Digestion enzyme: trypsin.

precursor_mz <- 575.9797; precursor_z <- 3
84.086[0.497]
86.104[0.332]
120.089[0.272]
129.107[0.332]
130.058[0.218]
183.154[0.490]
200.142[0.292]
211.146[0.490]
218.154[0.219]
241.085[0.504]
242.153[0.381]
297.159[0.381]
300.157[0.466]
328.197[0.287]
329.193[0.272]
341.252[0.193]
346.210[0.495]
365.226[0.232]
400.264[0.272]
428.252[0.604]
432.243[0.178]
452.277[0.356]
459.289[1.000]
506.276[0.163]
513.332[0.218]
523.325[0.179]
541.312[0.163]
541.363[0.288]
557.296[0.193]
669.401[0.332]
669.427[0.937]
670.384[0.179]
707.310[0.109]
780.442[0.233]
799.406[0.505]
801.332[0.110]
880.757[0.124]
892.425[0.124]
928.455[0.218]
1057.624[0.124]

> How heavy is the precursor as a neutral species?
With 1.00728 as the proton mass, (m/z − 1.00728) × 3 = 1724.917 Da.

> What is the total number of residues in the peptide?
15 residues.

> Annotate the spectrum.
y_2 at 218.15; y_3 at 346.21; y_4 at 459.29; y_6 at 669.43; b_4 at 428.25; b_6 at 670.38; b_7 at 799.41; b_8 at 928.46; y_2-18 at 200.14; y_3-18 at 328.20; y_3-17 at 329.19; y_7-18 at 780.44; b_3-18 at 297.16; b_5-18 at 523.33; PI internal at 211.15; LQ internal at 242.15; GEL internal at 300.16

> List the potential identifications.
KGELLEEEEPILQAK (prob. 99%)

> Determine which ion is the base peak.
You are looking at y_4 at m/z 459.289, which corresponds to the last 4 residues (LQAK), charge 1+.

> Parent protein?
Exonuclease (HK440_02670, A0AAE7DUV7, Helicobacter pylori), residues 725 to 739.

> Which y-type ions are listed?
y2, y3, y4 and y6.